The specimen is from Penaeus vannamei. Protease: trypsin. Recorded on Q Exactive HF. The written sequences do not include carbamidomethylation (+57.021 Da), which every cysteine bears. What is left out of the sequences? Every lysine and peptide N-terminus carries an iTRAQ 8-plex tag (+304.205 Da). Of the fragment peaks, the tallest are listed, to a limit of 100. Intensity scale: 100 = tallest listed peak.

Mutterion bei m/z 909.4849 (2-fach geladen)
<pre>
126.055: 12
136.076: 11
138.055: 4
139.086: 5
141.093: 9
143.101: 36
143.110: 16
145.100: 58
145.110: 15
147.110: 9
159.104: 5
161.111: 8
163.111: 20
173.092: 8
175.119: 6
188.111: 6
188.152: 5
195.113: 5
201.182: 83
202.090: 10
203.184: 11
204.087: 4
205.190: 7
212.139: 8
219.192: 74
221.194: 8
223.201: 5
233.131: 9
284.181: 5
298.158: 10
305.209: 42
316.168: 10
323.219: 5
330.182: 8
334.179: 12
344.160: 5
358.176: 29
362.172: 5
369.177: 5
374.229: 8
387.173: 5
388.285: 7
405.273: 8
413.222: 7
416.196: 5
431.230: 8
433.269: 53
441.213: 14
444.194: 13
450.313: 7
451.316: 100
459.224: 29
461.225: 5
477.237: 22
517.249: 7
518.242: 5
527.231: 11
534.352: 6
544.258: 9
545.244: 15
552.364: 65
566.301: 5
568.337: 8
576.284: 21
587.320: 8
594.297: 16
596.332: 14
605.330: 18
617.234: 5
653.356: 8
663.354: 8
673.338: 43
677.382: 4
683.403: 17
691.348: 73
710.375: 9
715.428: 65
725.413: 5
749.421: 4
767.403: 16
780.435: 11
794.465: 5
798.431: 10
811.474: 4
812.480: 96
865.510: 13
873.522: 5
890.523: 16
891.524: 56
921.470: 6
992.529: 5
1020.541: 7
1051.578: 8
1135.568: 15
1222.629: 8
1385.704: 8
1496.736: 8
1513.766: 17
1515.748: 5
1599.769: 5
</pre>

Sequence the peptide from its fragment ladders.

From precursor m/z 909.4849 and charge 2+, the neutral mass comes to 1816.955 Da.

y ladder, starting at 19.018 for water plus a proton, read from the C-terminus:
y1 451.316: +432.298 = K(+304.21)
y2 552.364: +101.048 = T
y3 683.403: +131.039 = M
y4 798.431: +115.028 = D
y? 1051.578: +253.147 = possibly P + R (order not shown)
y? 1222.629: +171.051 = possibly G + N (order not shown)
y? 1385.704: +163.075 = Y
Subtract the last y ion from the whole peptide (MH+): 432.26 = Q with the terminal +304.21

b ladder from the N-terminus, baseline proton = 1.007:
b1 433.269: +432.262 = Q with the terminal +304.21
b2 596.332: +163.063 = Y
b3 653.356: +57.024 = G
b4 710.375: +57.019 = G
b5 767.403: +57.028 = G
b7 921.470: +154.067 = possibly G + P (order not shown)
b8 1020.541: +99.071 = V
b9 1135.568: +115.027 = D
Gap from the last b ion to MH+ - H2O: 664.38 = a gap, not read here

That gives QYGGG{154.067}VDMTK; these steps do not settle the rest.

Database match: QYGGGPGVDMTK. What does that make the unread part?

PG weighs 154.074, for the gap of 154.067.
Peptide mass: 1816.960 Da (calculated).

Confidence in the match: secure
What each peak is: 451.32 is y1 +K, 552.36 is y2 +T, 683.40 is y3 +M, 798.43 is y4 +D, 1051.58 is y7 +PGV, 1222.63 is y10 +GGG, 1385.70 is y11 +Y, 433.27 is b1 +Q, 596.33 is b2 +Y, 653.36 is b3 +G, 710.38 is b4 +G, 767.40 is b5 +G, 921.47 is b7 +PG, 1020.54 is b8 +V, 1135.57 is b9 +D, 534.35 is y2-H2O, 405.27 is a1, 568.34 is a2, 369.18 is int PGVD, 136.08 is immonium Y, 305.21 is cleaved tag